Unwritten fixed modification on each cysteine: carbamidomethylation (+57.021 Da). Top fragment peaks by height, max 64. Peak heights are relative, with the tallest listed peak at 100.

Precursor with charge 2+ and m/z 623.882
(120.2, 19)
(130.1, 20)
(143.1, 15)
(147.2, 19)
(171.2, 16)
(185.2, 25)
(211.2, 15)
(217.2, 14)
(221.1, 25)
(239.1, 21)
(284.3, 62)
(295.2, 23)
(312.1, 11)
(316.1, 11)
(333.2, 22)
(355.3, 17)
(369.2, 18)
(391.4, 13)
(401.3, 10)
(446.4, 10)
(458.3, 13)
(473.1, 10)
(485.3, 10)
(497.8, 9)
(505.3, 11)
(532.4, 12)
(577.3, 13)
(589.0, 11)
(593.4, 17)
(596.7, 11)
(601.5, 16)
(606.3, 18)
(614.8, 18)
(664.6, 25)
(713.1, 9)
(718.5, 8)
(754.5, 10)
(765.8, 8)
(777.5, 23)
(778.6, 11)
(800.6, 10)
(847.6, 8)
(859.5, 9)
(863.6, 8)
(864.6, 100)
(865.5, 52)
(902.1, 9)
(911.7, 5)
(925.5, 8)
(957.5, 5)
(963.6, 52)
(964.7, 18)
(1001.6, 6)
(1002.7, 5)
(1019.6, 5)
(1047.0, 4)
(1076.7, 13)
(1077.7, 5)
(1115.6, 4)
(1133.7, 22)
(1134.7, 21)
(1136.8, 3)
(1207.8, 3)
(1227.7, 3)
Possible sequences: {"LGLVSLAFLWK": "very strong, 99%"}
Modified residues: none
Monoisotopic mass: 1245.7485 Da
Share of listed intensity explained: 53%
Bond coverage: 9 of 10
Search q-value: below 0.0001
Order not shown by the fragments: L6-A7
Ion assignments: {"y1 +K": 147.2, "y2 +W": 333.2, "y3 +L": 446.4, "y4 +F": 593.4, "y6 +LA": 777.5, "y7 +S": 864.6, "y8 +V": 963.6, "y9 +L": 1076.7, "y10 +G": 1133.7, "b2 +LG": 171.2, "b3 +L": 284.3, "y1-NH3": 130.1, "y7-NH3": 847.6, "y10-H2O": 1115.6, "a2": 143.1, "a4": 355.3, "precursor-H2O(2+)": 614.8, "immonium F": 120.2, "y6 iso1": 778.6, "y7 iso1": 865.5, "y8 iso1": 964.7, "y9 iso1": 1077.7}

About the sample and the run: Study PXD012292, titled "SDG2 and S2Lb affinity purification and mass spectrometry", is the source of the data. The sample was taken from Arabidopsis thaliana. The sample: material: seedlings; time: 10 days old. Digestion: trypsin. Analysis was carried out on Orbitrap Fusion. Fragments were measured at unit resolution, so match them within 0.5 m/z.